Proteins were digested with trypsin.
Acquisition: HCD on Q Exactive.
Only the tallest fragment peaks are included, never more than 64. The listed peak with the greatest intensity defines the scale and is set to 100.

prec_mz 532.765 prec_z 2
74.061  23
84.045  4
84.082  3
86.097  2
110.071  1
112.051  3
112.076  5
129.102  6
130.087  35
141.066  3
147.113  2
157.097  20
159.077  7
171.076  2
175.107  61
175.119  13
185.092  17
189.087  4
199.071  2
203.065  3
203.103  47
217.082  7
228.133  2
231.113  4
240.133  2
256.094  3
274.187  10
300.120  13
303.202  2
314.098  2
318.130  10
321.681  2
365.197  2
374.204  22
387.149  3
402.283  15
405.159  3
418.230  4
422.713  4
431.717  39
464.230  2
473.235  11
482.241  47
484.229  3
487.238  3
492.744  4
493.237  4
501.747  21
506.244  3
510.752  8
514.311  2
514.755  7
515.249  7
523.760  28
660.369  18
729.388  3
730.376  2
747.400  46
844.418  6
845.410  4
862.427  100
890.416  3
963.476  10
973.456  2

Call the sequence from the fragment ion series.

With a charge of 2+, the precursor at m/z 532.765 amounts to 1063.515 Da as a neutral molecule.

The y ladder begins at 19.018 (water plus a proton) and is read from the C-terminus:
y1 175.119: +156.101 = R
y2 274.187: +99.068 = V
y3 402.283: +128.096 = K
y5 660.369: +258.086 = a mass that would fit E + E
y6 747.400: +87.031 = S
y7 862.427: +115.027 = D
y8 963.476: +101.049 = T
From the last y ion to the whole peptide (MH+): 101.05 = T

Reading from the N-terminal end, the b series starts at a proton (1.007):
b2 203.103: +202.096 = possibly A + M, or T + T
b3 318.130: +115.027 = D
b4 405.159: +87.029 = S
b(n) 890.416: +485.257 = a stretch of undetermined residues
From the last b ion up to MH+ less water: 156.10 = R

Result: TTDS{258.086}KVR, incomplete where a mass is shown.

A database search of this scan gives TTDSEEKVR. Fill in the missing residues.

EE accounts for the 258.086 gap (calc. 258.085).
Peptide mass: 1063.515 Da (calculated).

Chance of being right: 99%
Identified fragments: 175.12 is y1+; 274.19 is y2+; 402.28 is y3+; 660.37 is y5+; 747.40 is y6+; 374.20 is y6++; 862.43 is y7+; 431.72 is y7++; 963.48 is y8+; 482.24 is y8++; 203.10 is b2+; 318.13 is b3+; 405.16 is b4+; 890.42 is b8+; 321.68 is y5-H2O++; 729.39 is y6-H2O+; 730.38 is y6-NH3+; 365.20 is y6-H2O++; 844.42 is y7-H2O+; 422.71 is y7-H2O++; 473.24 is y8-H2O++; 185.09 is b2-H2O+; 300.12 is b3-H2O+; 387.15 is b4-H2O+; 74.06 is a1+; 175.11 is a2+; 523.76 is p-H2O++; 189.09 is int TD-CO; 199.07 is int TD-H2O; 203.07 is int DS; 217.08 is int TD; 84.05 is Imm-E-H2O; 84.08 is Imm-K-NH3